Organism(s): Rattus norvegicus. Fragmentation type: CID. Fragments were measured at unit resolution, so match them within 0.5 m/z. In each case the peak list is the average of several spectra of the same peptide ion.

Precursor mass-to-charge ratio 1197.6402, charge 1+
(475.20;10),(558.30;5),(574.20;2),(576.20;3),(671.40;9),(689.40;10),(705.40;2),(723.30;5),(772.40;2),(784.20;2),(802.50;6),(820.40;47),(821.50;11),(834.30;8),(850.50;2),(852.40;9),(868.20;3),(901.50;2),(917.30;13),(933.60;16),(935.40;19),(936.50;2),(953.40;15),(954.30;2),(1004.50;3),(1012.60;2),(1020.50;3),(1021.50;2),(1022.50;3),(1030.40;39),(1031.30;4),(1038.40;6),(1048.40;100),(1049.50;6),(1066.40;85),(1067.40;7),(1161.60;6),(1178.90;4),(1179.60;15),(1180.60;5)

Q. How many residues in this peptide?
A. A total of 10 residues.

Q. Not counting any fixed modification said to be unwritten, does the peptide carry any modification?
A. No, none.

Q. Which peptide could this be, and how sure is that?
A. TYLPTFETII [very high, 99%]

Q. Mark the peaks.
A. 475.20 b4 or y4; 820.40 y7; 821.50 y7 M+1; 834.30 b7-H2O; 852.40 b7; 933.60 y8; 935.40 b8-H2O; 936.50 b8-H2O M+1; 953.40 b8; 954.30 b8 M+1; 1048.40 b9-H2O; 1049.50 b9-H2O M+1; 1066.40 b9; 1067.40 b9 M+1; 1179.60 precursor-H2O

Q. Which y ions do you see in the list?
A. y7 and y8.

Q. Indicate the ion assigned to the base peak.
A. The peak at m/z 1048.40 is b9-H2O: the first 9 residues (TYLPTFETI), charge 1+ after loss of water.

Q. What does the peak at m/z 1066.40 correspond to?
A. Assignment for m/z 1066.40: b9, i.e. the first 9 residues (TYLPTFETI), charge 1+.